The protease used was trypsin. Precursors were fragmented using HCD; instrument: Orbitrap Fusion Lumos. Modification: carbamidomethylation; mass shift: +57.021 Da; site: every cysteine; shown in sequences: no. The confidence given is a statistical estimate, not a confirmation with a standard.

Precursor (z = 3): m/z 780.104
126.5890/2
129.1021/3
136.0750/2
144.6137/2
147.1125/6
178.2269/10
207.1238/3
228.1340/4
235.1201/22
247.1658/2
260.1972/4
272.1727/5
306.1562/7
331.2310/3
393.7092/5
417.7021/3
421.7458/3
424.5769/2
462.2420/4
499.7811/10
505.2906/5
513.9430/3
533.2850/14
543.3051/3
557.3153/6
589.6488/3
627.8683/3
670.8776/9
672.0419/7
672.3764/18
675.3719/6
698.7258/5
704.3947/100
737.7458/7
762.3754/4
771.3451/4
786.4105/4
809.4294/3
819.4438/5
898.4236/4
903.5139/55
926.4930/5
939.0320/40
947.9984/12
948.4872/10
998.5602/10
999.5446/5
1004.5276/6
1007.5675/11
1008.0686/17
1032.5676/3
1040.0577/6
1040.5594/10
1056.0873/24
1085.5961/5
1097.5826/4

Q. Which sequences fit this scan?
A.
1. AGVPHAPVRTPGLSPAEEQLALK 99%

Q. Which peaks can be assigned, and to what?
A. 129.1021 [y1-H2O]; 147.1125 [y1]; 207.1238 [PH-CO internal]; 228.1340 [b3]; 235.1201 [PH internal]; 260.1972 [y2]; 306.1562 [PHA internal]; 331.2310 [y3]; 462.2420 [b5]; 499.7811 [y9(2+)]; 505.2906 [a6]; 533.2850 [b6]; 543.3051 [y10(2+)]; 670.8776 [b14(2+)]; 704.3947 [y20(3+)]; 819.4438 [b17(2+)]; 903.5139 [y17(2+)]; 939.0320 [y18(2+)]; 947.9984 [b19(2+)]; 998.5602 [y9]; 1004.5276 [b20(2+)]; 1007.5675 [y19(2+)]; 1008.0686 [y19(2+) 13C]; 1040.0577 [b21(2+)]; 1040.5594 [b21(2+) 13C]; 1056.0873 [y20(2+)]; 1085.5961 [y10]